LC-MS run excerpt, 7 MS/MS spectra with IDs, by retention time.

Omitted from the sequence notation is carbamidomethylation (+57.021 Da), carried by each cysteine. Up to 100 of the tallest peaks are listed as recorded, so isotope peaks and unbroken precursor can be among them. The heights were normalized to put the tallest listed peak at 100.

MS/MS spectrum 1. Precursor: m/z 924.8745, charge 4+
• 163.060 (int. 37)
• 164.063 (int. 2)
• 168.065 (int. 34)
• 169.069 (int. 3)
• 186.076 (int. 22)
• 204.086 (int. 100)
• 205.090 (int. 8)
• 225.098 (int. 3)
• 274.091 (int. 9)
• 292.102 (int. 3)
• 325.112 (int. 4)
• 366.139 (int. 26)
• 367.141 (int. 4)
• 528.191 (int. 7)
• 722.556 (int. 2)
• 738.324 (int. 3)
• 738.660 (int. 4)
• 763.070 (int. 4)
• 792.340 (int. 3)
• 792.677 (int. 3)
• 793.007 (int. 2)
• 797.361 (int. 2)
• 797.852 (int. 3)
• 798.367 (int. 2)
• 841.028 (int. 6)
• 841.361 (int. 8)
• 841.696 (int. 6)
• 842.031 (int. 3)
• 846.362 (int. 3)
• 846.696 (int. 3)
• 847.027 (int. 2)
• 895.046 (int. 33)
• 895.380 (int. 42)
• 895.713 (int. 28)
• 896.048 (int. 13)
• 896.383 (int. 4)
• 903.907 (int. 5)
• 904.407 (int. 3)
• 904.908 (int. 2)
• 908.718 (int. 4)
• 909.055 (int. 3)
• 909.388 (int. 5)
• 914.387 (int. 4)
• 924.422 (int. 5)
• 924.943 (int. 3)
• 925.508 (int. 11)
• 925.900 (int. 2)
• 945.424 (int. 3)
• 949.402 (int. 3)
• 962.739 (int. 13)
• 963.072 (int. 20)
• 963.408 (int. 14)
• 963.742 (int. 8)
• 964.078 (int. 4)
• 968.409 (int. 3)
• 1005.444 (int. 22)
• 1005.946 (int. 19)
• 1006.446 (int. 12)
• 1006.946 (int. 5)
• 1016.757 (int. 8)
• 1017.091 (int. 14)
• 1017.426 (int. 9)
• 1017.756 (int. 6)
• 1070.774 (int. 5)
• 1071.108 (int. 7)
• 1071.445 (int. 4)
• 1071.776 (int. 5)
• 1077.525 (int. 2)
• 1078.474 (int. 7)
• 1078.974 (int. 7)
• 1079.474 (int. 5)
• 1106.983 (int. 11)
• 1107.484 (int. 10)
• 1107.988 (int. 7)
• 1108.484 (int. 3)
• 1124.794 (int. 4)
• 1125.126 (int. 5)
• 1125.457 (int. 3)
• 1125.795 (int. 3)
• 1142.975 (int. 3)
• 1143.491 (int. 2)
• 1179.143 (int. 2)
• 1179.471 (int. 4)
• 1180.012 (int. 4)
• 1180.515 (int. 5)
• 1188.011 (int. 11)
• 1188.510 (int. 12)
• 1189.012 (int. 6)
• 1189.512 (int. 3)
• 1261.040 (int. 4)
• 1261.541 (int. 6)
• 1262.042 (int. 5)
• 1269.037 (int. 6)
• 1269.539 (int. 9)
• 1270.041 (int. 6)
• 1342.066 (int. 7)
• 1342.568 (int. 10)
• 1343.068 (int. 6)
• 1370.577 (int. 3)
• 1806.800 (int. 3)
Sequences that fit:
#1 SHTNTSHVMQYGNK, glycosylated (about 2093 Da of glycan, composition uncertain)	90%
Explained peaks: 168.07 HexNAc-2H2O, 169.07 HexNAc-2H2O iso1, 186.08 HexNAc-H2O, 204.09 HexNAc, 205.09 HexNAc iso1, 225.10 b2, 366.14 HexHexNAc, 367.14 HexHexNAc iso1, 528.19 Hex2HexNAc, 903.91 Y1++, 904.41 Y1++ iso1, 904.91 Y1++ iso2, 1005.44 Y2++, 1005.95 Y2++ iso1, 1006.45 Y2++ iso2, 1006.95 Y2++ iso3, 1078.47 Y2+Fuc++, 1078.97 Y2+Fuc++ iso1, 1079.47 Y2+Fuc++ iso2, 1806.80 Y1

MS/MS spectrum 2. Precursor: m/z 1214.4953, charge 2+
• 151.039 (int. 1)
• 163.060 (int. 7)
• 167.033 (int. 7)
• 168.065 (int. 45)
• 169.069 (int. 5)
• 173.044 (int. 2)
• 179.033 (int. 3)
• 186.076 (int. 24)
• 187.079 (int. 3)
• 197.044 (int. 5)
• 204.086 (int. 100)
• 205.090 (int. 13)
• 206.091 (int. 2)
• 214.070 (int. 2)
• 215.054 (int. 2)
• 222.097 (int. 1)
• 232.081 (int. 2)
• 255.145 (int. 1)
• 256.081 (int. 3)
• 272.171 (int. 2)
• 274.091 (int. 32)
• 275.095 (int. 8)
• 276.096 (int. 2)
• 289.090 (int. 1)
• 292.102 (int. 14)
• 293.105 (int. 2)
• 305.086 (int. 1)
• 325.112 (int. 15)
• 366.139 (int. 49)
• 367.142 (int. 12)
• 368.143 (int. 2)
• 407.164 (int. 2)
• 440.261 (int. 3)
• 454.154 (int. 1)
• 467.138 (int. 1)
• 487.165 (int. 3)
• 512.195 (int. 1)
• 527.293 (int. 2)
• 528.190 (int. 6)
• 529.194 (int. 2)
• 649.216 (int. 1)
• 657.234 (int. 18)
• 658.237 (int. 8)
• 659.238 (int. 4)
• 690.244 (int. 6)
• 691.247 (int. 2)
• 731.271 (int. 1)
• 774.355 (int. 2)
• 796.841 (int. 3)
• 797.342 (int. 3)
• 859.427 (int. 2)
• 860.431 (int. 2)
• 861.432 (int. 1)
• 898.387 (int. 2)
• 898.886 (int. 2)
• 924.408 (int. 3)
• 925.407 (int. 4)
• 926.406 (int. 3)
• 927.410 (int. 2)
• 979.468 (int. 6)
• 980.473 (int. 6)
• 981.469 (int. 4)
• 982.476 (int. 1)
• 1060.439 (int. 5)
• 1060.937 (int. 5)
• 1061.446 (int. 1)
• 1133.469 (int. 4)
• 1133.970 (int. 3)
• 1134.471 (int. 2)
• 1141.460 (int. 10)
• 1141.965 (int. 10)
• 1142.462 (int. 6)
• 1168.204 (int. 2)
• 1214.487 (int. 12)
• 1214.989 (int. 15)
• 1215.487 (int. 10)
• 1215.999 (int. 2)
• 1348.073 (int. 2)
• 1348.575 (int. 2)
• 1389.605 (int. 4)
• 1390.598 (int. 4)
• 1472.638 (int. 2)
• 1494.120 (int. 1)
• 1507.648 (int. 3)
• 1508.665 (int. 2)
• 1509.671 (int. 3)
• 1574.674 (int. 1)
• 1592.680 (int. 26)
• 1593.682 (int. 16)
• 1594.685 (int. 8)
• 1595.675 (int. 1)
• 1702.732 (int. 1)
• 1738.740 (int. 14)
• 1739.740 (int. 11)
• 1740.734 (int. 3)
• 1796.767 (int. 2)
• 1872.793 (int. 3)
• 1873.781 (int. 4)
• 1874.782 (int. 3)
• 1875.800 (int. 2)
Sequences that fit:
#1 VESGENCSSPAPR plus an N-glycan near 1038 Da; its composition is open	90%
Explained peaks: 168.07 HexNAc-2H2O, 169.07 HexNAc-2H2O iso1, 186.08 HexNAc-H2O, 187.08 HexNAc-H2O iso1, 204.09 HexNAc, 205.09 HexNAc iso1, 206.09 HexNAc iso2, 255.15 y2-NH3, 272.17 y2, 366.14 HexHexNAc, 367.14 HexHexNAc iso1, 368.14 HexHexNAc iso2, 440.26 y4, 512.20 HexHexNAcFuc, 527.29 y5, 528.19 Hex2HexNAc, 529.19 Hex2HexNAc iso1, 774.36 y7, 796.84 Y1++, 797.34 Y1++ iso1, 898.39 Y2++, 898.89 Y2++ iso1, 1060.44 Y4++, 1060.94 Y4++ iso1, 1061.45 Y4++ iso2, 1141.46 Y5++, 1141.97 Y5++ iso1, 1142.46 Y5++ iso2, 1214.49 precursor++, 1214.99 precursor++ iso1, 1215.49 precursor++ iso2, 1216.00 precursor++ iso3, 1389.61 Y0, 1390.60 Y0 iso1, 1592.68 Y1, 1593.68 Y1 iso1, 1594.69 Y1 iso2, 1738.74 Y1+Fuc, 1739.74 Y1+Fuc iso1, 1740.73 Y1+Fuc iso2

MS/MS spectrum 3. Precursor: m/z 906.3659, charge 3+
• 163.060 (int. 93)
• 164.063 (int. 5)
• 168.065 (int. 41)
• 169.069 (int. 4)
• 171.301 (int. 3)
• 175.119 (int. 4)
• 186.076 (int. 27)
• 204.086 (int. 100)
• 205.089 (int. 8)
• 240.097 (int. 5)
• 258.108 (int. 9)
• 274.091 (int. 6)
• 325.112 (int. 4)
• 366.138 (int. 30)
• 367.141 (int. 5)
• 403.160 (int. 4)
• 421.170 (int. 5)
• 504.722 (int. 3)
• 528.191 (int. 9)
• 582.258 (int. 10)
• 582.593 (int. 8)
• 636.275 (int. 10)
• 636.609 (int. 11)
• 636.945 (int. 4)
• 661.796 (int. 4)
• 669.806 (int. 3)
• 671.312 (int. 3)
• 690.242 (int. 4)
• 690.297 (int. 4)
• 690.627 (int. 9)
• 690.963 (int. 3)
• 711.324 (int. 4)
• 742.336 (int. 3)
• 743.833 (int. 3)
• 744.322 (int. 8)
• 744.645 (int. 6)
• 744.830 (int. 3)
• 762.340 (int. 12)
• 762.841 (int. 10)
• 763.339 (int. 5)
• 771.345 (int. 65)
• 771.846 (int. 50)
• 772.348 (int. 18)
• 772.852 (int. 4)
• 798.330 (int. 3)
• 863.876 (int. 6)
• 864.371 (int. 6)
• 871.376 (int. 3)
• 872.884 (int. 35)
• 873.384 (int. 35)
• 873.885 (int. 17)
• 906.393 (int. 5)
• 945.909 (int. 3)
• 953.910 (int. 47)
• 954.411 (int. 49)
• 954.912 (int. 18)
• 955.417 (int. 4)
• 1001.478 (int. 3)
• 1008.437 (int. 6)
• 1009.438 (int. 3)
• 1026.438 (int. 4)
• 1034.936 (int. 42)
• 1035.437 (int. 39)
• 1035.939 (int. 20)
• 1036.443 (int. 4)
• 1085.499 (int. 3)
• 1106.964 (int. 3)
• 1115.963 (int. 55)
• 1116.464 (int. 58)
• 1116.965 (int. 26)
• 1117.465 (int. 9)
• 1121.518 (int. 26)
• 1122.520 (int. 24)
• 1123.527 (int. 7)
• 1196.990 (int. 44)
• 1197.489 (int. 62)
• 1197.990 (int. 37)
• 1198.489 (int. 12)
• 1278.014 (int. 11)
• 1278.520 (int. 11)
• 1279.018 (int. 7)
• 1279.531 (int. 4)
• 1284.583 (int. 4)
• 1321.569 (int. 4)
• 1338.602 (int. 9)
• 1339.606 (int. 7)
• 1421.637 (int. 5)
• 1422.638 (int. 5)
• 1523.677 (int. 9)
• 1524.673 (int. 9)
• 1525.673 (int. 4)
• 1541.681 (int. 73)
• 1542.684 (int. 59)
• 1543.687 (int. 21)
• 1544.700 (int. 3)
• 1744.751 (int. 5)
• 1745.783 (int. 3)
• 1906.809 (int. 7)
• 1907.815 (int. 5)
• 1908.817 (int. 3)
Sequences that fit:
#1 EQYIHENYSR with an N-glycan of about 1378 Da, composition not settled	90%
Explained peaks: 168.07 HexNAc-2H2O, 169.07 HexNAc-2H2O iso1, 175.12 y1, 186.08 HexNAc-H2O, 204.09 HexNAc, 205.09 HexNAc iso1, 240.10 b2-H2O, 258.11 b2, 366.14 HexHexNAc, 367.14 HexHexNAc iso1, 403.16 b3-H2O, 421.17 b3, 528.19 Hex2HexNAc, 582.26 Y2+++, 582.59 Y2+++ iso1, 636.28 Y3+++, 636.61 Y3+++ iso1, 636.95 Y3+++ iso2, 669.81 Y0++, 671.31 b5, 690.30 Y4+++, 690.63 Y4+++ iso1, 690.96 Y4+++ iso2, 771.35 Y1++, 771.85 Y1++ iso1, 772.35 Y1++ iso2, 772.85 Y1++ iso3, 872.88 Y2++, 873.38 Y2++ iso1, 873.89 Y2++ iso2, 953.91 Y3++, 954.41 Y3++ iso1, 954.91 Y3++ iso2, 955.42 Y3++ iso3, 1034.94 Y4++, 1035.44 Y4++ iso1, 1035.94 Y4++ iso2, 1036.44 Y4++ iso3, 1115.96 Y5++, 1116.46 Y5++ iso1, 1116.97 Y5++ iso2, 1117.47 Y5++ iso3, 1338.60 Y0, 1339.61 Y0 iso1, 1541.68 Y1, 1542.68 Y1 iso1, 1543.69 Y1 iso2, 1544.70 Y1 iso3, 1744.75 Y2, 1906.81 Y3, 1907.82 Y3 iso1, 1908.82 Y3 iso2

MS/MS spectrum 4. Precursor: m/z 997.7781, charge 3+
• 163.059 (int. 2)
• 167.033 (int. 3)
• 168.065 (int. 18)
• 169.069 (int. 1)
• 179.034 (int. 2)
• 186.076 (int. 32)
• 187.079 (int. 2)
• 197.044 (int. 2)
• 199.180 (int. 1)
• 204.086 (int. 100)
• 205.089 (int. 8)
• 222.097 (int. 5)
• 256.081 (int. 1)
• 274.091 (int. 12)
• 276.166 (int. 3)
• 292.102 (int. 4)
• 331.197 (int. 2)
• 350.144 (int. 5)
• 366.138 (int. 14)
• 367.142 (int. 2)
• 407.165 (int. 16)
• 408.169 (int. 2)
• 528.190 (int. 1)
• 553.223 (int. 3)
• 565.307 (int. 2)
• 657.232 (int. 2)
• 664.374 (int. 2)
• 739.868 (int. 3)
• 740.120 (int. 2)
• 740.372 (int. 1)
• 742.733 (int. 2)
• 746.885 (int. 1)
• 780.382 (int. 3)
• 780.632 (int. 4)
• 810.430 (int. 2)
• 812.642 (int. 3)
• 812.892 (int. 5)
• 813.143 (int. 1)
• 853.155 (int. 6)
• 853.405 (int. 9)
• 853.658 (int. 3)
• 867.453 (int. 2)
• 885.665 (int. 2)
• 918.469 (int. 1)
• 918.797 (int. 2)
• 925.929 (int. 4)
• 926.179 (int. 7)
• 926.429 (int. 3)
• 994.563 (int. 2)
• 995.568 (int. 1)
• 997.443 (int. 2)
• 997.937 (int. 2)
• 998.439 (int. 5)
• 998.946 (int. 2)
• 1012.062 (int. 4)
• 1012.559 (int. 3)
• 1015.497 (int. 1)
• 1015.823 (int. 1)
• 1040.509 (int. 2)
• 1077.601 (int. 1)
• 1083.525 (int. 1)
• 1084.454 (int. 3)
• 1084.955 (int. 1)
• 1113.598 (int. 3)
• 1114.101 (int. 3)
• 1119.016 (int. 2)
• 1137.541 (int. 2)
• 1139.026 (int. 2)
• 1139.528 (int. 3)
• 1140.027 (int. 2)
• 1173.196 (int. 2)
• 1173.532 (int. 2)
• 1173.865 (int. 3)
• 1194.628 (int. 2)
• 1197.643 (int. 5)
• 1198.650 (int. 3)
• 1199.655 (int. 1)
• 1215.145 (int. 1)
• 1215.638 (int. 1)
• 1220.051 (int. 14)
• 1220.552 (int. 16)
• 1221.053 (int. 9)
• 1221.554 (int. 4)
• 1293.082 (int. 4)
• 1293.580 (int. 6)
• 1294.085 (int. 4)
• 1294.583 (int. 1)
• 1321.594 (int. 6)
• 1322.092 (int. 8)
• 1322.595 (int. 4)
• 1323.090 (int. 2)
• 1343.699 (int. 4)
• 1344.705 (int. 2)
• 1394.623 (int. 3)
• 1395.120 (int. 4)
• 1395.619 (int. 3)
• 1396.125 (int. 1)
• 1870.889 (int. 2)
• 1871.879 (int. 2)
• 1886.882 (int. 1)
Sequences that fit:
#1 NVTLHVPSK with an N-glycan of about 1997 Da, composition not settled	90%
Explained peaks: 168.07 HexNAc-2H2O, 169.07 HexNAc-2H2O iso1, 186.08 HexNAc-H2O, 187.08 HexNAc-H2O iso1, 204.09 HexNAc, 205.09 HexNAc iso1, 331.20 y3, 366.14 HexHexNAc, 367.14 HexHexNAc iso1, 528.19 Hex2HexNAc, 565.31 b5, 664.37 b6, 994.56 Y0, 995.57 Y0 iso1, 1197.64 Y1, 1198.65 Y1 iso1, 1199.66 Y1 iso2, 1343.70 Y1+Fuc, 1344.71 Y1+Fuc iso1, 1886.88 Y5

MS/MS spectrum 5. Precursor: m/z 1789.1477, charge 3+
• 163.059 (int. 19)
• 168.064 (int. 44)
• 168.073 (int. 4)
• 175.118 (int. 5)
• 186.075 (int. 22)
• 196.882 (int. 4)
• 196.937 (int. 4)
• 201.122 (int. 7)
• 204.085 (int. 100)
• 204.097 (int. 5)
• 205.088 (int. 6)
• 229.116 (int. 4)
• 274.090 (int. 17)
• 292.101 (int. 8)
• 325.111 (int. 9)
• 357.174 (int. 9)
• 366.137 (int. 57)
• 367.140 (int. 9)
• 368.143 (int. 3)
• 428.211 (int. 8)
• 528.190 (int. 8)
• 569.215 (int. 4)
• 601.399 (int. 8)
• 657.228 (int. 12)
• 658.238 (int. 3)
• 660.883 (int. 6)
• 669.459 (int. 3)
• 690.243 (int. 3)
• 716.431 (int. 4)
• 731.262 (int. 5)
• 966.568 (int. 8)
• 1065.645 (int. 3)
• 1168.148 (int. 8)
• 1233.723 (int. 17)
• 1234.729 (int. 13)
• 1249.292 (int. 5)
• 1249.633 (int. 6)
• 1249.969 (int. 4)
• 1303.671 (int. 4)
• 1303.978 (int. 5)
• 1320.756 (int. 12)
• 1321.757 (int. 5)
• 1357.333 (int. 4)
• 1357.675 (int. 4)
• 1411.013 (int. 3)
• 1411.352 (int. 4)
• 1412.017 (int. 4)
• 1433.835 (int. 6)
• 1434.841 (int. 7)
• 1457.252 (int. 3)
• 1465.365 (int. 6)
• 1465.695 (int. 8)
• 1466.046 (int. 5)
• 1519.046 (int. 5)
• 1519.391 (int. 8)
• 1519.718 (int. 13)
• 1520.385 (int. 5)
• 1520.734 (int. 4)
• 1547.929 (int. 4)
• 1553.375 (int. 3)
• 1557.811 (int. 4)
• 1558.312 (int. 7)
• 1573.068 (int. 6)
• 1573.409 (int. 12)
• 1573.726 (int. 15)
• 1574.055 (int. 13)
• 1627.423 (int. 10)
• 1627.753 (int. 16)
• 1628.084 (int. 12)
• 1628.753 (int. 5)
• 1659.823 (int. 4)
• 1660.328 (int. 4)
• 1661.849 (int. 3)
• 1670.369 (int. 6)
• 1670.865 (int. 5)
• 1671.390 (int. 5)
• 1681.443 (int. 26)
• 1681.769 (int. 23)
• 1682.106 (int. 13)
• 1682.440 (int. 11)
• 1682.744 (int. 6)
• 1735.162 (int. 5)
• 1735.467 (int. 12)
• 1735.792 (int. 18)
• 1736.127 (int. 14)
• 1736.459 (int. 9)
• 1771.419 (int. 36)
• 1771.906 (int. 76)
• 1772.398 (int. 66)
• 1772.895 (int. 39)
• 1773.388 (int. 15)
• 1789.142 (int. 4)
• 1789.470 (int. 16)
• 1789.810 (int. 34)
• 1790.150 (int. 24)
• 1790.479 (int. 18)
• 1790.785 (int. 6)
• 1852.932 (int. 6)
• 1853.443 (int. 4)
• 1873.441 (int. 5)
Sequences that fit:
#1 DLQAPLGQSFSCSNSSIILSPAVHLDLLSLR with an N-glycan of about 2027 Da, composition not settled	90%
Explained peaks: 168.06 HexNAc-2H2O, 175.12 y1, 186.08 HexNAc-H2O, 201.12 a2, 204.09 HexNAc, 205.09 HexNAc iso1, 229.12 b2, 357.17 b3, 366.14 HexHexNAc, 367.14 HexHexNAc iso1, 368.14 HexHexNAc iso2, 428.21 b4, 528.19 Hex2HexNAc, 601.40 y5, 660.88 y12++, 716.43 y6, 966.57 y8, 1065.65 y9, 1233.72 y11, 1234.73 y11 iso1, 1320.76 y12, 1321.76 y12 iso1, 1411.01 Y5+++, 1411.35 Y5+++ iso1, 1433.84 y13, 1434.84 y13 iso1, 1771.42 Y1++, 1771.91 Y1++ iso1, 1772.40 Y1++ iso2, 1772.90 Y1++ iso3, 1789.14 precursor+++, 1789.47 precursor+++ iso1, 1789.81 precursor+++ iso2, 1790.15 precursor+++ iso3

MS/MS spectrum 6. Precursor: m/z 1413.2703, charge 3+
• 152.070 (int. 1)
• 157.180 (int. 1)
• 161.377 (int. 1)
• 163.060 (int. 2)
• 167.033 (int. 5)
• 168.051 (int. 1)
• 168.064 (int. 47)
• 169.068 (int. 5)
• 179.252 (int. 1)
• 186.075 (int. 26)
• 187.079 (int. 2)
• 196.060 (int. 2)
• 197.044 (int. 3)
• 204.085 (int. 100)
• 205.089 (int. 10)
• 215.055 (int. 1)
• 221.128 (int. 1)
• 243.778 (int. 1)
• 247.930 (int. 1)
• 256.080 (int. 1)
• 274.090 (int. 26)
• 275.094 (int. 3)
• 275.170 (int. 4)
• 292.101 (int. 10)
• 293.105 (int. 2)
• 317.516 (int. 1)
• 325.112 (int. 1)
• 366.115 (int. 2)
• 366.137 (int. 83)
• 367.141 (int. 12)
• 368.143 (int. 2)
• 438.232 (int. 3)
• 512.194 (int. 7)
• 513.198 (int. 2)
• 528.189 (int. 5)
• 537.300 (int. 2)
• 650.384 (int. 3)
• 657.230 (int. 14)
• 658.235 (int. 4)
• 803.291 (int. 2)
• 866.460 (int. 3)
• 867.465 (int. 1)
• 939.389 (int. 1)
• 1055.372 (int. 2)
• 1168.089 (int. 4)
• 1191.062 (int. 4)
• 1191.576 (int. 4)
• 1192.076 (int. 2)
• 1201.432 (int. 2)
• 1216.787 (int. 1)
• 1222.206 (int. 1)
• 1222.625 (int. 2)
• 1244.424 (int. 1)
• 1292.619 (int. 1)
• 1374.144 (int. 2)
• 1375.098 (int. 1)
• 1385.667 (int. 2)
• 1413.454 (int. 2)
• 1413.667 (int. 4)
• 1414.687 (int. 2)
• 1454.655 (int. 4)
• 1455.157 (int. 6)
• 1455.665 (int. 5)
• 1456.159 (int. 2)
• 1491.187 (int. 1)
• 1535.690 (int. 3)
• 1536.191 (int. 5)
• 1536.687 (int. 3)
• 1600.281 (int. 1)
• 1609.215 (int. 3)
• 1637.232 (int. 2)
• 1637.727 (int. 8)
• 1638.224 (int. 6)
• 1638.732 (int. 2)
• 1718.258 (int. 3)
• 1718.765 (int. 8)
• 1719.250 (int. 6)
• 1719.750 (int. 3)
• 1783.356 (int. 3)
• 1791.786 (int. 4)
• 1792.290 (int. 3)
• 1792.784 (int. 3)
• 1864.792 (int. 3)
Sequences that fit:
#1 SLTFN(HexNAc4Hex5Fuc1NeuAc1)ETYQDISELVYGAK	90%
Share of listed intensity explained: 77%
Order not fixed by the main ion series: S1-Y8, Q9-I11, S12-E13, G17-K19
Explained peaks: 168.06 HexNAc-2H2O, 169.07 HexNAc-2H2O iso1, 186.08 HexNAc-H2O, 187.08 HexNAc-H2O iso1, 204.09 HexNAc, 205.09 HexNAc iso1, 274.09 NeuAc-H2O, 275.09 NeuAc-H2O iso1, 275.17 y3, 292.10 NeuAc, 293.11 NeuAc iso1, 366.14 HexHexNAc, 367.14 HexHexNAc iso1, 368.14 HexHexNAc iso2, 438.23 y4, 512.19 HexHexNAcFuc, 513.20 HexHexNAcFuc iso1, 528.19 Hex2HexNAc, 537.30 y5, 650.38 y6, 657.23 HexHexNAcNeuAc, 658.24 HexHexNAcNeuAc iso1, 866.46 y8, 867.47 y8 iso1, 1191.06 Y1++, 1222.63 y11, 1454.66 Y4++, 1455.16 Y4++ iso1, 1455.67 Y4++ iso2, 1456.16 Y4++ iso3, 1535.69 Y5++, 1536.19 Y5++ iso1, 1536.69 Y5++ iso2

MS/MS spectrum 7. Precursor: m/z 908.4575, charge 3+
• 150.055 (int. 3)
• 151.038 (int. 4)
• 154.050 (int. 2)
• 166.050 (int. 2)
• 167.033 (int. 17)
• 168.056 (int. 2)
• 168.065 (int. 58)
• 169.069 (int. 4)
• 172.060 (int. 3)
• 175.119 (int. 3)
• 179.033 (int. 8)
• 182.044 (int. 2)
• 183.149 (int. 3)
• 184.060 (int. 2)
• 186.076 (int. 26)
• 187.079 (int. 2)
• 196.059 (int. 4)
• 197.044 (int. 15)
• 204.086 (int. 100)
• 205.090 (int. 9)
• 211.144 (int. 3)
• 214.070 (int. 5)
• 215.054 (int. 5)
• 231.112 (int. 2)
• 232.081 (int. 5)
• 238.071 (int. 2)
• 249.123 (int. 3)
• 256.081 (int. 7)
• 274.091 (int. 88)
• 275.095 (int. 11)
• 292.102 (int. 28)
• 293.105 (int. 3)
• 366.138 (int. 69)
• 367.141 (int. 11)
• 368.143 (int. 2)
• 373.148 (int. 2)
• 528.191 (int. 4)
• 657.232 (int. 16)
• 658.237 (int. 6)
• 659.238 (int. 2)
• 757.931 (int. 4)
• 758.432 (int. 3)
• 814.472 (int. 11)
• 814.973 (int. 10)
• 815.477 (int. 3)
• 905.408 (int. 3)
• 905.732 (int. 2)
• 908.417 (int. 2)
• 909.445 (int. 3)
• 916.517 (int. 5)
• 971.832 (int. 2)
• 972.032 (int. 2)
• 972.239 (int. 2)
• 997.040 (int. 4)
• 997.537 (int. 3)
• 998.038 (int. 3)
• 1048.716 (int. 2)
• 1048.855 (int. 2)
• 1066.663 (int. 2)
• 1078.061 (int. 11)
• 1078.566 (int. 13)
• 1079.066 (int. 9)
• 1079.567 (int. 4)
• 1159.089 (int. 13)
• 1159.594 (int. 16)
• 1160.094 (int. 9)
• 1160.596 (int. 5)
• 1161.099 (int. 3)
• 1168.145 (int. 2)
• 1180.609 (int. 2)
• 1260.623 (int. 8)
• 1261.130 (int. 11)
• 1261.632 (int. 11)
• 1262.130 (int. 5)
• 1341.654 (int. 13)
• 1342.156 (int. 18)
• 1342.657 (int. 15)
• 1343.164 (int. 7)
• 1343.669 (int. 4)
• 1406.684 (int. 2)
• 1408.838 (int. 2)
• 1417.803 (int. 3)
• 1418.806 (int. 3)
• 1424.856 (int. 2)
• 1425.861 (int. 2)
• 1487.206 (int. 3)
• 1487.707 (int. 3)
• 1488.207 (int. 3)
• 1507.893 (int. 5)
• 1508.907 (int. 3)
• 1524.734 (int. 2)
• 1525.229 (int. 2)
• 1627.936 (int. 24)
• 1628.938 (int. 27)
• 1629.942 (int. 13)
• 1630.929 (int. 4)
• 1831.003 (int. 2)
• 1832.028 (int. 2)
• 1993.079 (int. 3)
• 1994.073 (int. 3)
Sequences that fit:
#1 LPPGLLANFTLLR, glycosylated (about 1298 Da of glycan, composition uncertain)	90%
Explained peaks: 168.07 HexNAc-2H2O, 169.07 HexNAc-2H2O iso1, 175.12 y1, 183.15 a2, 186.08 HexNAc-H2O, 187.08 HexNAc-H2O iso1, 204.09 HexNAc, 205.09 HexNAc iso1, 211.14 b2, 231.11 int(FT-H2O), 249.12 int(FT), 366.14 HexHexNAc, 367.14 HexHexNAc iso1, 368.14 HexHexNAc iso2, 528.19 Hex2HexNAc, 814.47 Y1++, 814.97 Y1++ iso1, 815.48 Y1++ iso2, 997.04 Y3++, 997.54 Y3++ iso1, 998.04 Y3++ iso2, 1078.06 Y4++, 1078.57 Y4++ iso1, 1079.07 Y4++ iso2, 1079.57 Y4++ iso3, 1159.09 Y5++, 1159.59 Y5++ iso1, 1160.09 Y5++ iso2, 1160.60 Y5++ iso3, 1424.86 Y0, 1425.86 Y0 iso1, 1627.94 Y1, 1628.94 Y1 iso1, 1629.94 Y1 iso2, 1831.00 Y2, 1993.08 Y3, 1994.07 Y3 iso1

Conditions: Enzymatic digestion was performed using trypsin. Note that fragmentation was by HCD.